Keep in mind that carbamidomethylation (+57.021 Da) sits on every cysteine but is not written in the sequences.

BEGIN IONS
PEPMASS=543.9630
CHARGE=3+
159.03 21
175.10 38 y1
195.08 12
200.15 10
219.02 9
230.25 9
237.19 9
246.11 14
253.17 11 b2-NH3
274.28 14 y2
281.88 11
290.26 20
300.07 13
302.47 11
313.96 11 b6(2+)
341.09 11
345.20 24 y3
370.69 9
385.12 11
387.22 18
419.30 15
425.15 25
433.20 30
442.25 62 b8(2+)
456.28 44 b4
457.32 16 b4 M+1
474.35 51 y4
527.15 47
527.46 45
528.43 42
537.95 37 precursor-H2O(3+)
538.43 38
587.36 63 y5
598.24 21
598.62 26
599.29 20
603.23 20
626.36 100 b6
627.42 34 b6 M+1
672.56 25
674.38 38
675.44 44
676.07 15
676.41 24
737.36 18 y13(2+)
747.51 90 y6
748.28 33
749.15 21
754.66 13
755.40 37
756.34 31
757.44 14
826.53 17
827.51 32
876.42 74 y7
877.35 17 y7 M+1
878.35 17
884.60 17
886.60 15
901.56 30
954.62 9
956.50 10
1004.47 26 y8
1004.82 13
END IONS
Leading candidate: RLGEAVKECLEAVR
Confidence: 99%
Molecular formula: C68H120N22O22S | Monoisotopic mass: 1628.8668 Da | Precursor error: +0.2 ppm | Bond coverage: 10 of 13 | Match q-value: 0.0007

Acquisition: This one is from Arabidopsis thaliana. Sample details: material: seedlings (2-week-old); extract: anti-GFP immunoprecipitate. Digested with trypsin. Source instrument: Orbitrap Fusion. MS2 resolution: low (0.5 m/z tolerance).